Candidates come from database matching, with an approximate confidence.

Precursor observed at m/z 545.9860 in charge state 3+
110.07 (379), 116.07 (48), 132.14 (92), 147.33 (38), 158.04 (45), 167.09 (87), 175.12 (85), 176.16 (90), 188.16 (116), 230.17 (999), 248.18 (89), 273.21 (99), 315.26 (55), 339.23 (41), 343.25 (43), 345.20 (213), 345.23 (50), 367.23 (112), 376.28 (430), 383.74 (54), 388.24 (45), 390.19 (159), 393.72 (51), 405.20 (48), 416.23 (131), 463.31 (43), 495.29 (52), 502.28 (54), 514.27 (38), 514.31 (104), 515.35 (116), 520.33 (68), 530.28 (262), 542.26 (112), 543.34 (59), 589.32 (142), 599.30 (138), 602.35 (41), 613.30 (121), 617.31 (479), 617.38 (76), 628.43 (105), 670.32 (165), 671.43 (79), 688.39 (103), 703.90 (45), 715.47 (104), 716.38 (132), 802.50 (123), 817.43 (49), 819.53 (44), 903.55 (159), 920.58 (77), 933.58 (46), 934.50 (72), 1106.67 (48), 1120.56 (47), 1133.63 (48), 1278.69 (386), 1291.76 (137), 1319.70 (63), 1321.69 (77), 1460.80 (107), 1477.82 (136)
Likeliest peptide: [TMT6plex]-DANSVTSSLRK[TMT6plex]
Confidence: confident
Elemental formula: C63[13C]8H124N18[15N]2O23
Monoisotopic mass: 1634.9357 Da
Mass error: +0.3 ppm
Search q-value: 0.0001
Taxon: Homo sapiens
Measured neutral mass: 1634.936 Da
Residues whose order the peaks leave open: S7-R10
Fragment assignments:
* 230.17 = whole tag
* 345.20 = b1
* 376.28 = y1
* 388.24 = a2
* 416.23 = b2
* 502.28 = a3
* 515.35 = y2-NH3
* 530.28 = b3
* 589.32 = a4
* 599.30 = b4-H2O
* 602.35 = y9-NH3^2+
* 617.31 = b4
* 628.43 = y3-NH3
* 688.39 = a5
* 715.47 = y4-NH3
* 716.38 = b5
* 802.50 = y5-NH3
* 817.43 = b6
* 819.53 = y5
* 903.55 = y6-NH3
* 920.58 = y6
* 1106.67 = y8
* 1291.76 = y10

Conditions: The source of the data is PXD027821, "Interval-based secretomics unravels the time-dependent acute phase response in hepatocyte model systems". Source organism: Homo sapiens. Sample conditions: material: secretome (cell culture supernatant). The digest was prepared with trypsin. For these measurements the instrument was Q Exactive.